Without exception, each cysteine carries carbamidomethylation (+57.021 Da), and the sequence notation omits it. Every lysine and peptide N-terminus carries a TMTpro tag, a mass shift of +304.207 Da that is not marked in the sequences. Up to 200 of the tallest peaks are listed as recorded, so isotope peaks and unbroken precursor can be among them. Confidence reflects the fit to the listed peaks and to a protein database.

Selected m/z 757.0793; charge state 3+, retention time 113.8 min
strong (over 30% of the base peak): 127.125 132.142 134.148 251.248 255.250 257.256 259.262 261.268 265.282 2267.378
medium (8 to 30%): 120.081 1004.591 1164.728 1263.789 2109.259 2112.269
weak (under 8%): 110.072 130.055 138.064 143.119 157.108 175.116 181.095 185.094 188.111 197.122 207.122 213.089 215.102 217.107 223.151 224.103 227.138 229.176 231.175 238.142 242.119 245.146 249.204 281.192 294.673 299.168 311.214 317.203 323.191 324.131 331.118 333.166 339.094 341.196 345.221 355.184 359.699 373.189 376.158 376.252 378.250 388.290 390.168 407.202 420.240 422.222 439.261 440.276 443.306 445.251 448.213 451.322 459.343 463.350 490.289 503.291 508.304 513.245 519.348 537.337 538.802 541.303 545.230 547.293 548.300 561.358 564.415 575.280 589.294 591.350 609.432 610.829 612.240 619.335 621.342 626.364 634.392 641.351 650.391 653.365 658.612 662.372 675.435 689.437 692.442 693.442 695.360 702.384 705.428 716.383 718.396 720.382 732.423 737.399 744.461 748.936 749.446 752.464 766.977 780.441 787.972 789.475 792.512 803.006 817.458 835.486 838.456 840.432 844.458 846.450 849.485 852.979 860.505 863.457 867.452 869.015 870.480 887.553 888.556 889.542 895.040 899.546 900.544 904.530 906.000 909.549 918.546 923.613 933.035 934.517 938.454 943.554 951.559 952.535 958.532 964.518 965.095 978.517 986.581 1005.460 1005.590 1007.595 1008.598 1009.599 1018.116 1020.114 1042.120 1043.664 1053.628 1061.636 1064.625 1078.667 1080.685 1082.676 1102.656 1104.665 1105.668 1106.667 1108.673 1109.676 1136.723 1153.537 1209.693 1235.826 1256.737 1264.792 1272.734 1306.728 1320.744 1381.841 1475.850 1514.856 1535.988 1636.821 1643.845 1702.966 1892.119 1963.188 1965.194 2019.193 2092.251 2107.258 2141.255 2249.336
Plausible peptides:
#1 DQPAFTPSGILTPHALGSR [strong, 90%]
PTMs: only the fixed ones
Elemental formula: C95[13C]7H162N26[15N]2O30
Error: -1.2 ppm
Matched intensity: 19%
Cleavages seen: 10 of 18
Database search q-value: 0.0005
Observed mass: 2268.216 Da
Annotated peaks: 175.12 is y1 | 503.29 is y5 | 737.40 is y7 | 838.46 is y8 | 1064.63 is y10 | 653.37 is y13^2 | 420.24 is b1 | 548.30 is b2 | 716.38 is b4 | 863.46 is b5 | 964.52 is b6 | 157.11 is y1-H2O | 720.38 is y7-NH3 | 934.52 is y9-NH3 | 110.07 is H immonium | 120.08 is F immonium | 127.13 is reporter | 132.14 is reporter | 134.15 is reporter
Looks chimeric with: AGGEIKVPDVELK (3+), giving 451.32 is y1 | 490.29 is b3 | 619.34 is b4 | 693.44 is y3 | 732.42 is b5 | 792.51 is y4 | 1004.59 is y6 | 1263.79 is b7 | 1892.12 is y12

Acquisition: Species sampled: Cricetulus griseus. Recorded for this sample: run type: fraction series; strain: CHO-K1 GS; material: cells; extract: tryptic peptides, high pH reversed-phase fraction; fraction: fraction 3. Cleaved with trypsin. Data acquired on timsTOF Pro.